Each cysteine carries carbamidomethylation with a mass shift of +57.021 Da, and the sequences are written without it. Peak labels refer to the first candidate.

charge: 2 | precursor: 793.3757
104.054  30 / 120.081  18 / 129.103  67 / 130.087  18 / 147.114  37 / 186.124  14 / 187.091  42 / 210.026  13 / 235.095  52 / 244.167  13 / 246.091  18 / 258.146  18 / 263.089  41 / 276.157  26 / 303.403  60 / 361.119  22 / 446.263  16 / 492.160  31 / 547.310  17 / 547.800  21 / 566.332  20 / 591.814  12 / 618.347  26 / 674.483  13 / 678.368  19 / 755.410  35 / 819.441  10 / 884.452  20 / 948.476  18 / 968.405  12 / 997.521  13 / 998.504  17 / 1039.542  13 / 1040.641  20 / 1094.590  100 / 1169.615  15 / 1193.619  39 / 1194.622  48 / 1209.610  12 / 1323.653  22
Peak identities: 147.11 = y1, 276.16 = y2, 446.26 = y4, 547.31 = y5, 618.35 = y6, 755.41 = y7, 884.45 = y8, 1094.59 = y10, 547.80 = y10^2+, 1209.61 = y11, 1323.65 = y12, 263.09 = b2, 492.16 = b4, 968.41 = b8, 129.10 = y1-H2O, 130.09 = y1-NH3, 258.15 = y2-H2O, 235.10 = a2, 246.09 = internal MN, 361.12 = internal MND, 104.05 = imm M
Interpretation: MMNDPLEHATGIEK (very high, 99%)
Modified residues: none
Chemical formula: C66H108N18O23S2
Theoretical neutral mass: 1584.7276 Da
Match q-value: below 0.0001
Protein's organism: Drosophila melanogaster
Neutral mass: 1584.737 Da
Residues whose order the peaks leave open: P5-L6, G11-I12

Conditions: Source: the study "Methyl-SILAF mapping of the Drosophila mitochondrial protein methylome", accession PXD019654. Origin (species): Drosophila melanogaster. The peptides come from proteins digested with trypsin. How were the ions fragmented? By HCD.